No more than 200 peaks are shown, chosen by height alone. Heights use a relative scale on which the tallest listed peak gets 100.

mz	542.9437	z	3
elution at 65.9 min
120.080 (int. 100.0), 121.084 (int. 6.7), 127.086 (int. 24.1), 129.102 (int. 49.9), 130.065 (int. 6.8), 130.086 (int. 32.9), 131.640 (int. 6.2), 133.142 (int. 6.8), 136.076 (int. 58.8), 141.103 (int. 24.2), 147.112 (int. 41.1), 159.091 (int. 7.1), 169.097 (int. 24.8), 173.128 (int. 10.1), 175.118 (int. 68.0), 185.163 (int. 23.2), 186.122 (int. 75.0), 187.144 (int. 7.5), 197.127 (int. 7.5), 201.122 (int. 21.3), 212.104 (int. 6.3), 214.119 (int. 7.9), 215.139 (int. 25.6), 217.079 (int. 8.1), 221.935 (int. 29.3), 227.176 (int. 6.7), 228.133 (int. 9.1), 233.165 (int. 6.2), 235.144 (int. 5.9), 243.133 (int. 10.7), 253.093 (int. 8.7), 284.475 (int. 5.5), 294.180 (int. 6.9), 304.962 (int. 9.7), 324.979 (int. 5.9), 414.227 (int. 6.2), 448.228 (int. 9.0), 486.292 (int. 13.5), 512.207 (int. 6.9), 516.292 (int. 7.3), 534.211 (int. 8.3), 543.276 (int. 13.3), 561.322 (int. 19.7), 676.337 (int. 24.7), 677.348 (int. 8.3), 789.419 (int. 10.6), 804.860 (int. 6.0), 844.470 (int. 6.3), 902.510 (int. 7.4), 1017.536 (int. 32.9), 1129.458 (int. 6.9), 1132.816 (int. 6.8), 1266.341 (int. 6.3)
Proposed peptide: NVGTTHDLLDIC(+57.02)LR
Estimated probability: 99%
Elemental formula: C68H115N21O23S
Monoisotopic mass: 1625.8195 Da
Mass error: -6.3 ppm
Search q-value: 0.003
Protein's organism: Mus musculus
Measured neutral mass: 1625.809 Da
Peptide ends: one end was not made by the enzyme
Peak assignments: 175.118 y(1); 448.228 y(3); 561.322 y(4); 676.337 y(5); 789.419 y(6); 902.510 y(7); 1017.536 y(8); 214.119 b(2); 186.122 a(2)

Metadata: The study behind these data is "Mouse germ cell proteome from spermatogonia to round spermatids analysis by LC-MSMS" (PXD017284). The material is from Mus musculus. Sample details: material: male germ cells; fraction: fraction 2. enzyme=trypsin. Acquisition details: instrument Q Exactive HF, fragmentation HCD.